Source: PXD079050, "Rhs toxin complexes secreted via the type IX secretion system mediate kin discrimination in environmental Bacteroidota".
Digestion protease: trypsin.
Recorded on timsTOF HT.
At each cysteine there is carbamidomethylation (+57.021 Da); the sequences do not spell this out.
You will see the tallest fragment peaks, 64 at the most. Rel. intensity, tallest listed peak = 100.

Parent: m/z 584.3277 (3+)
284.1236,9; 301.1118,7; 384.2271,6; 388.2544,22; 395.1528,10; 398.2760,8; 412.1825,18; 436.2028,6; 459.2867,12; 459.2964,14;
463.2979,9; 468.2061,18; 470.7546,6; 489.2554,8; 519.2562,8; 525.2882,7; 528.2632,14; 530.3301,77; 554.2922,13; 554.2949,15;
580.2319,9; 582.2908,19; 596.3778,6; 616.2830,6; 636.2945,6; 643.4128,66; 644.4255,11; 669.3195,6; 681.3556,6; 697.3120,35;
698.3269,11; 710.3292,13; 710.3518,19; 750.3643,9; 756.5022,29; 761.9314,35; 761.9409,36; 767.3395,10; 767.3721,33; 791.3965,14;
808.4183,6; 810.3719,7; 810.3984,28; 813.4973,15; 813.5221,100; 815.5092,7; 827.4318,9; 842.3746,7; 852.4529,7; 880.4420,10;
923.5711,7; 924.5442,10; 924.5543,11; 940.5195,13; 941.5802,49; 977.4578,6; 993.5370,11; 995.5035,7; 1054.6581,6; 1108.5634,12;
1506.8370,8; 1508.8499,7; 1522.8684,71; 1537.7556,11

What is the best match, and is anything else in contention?
VQ[+0.9840]PADQGLQGLIAAGLAK (fairly high); VQPADQ[+0.9840]GLQGLIAAGLAK (very low)

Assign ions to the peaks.
284.12: int(PAD), 301.11: int(DQG), 388.25: y4, 412.18: int(PADQ), 459.30: y5, 530.33: y6, 582.29: int(PADQGL), 643.41: y7, 669.32: a7, 697.31: b7, 756.50: y8, 761.93: y16 2+, 810.40: b8, 813.52: y9, 924.55: y10-NH3, 941.58: y10, 977.46: b10-H2O, 1054.66: y11, 1108.56: b11, 1522.87: y16

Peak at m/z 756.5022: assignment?
m/z 756.5022 is due to y8, that is, the last 8 residues (LIAAGLAK), charge 1+.

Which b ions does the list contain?
b7, b8 and b11.

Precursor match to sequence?
Since the calculated m/z is 584.3281, the error works out to -0.7 ppm.

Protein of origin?
Tetratricopeptide repeat protein (D1631_17585, A0A3M7TKP4), residues 339 to 356 (other genes whose proteins hold it: 1).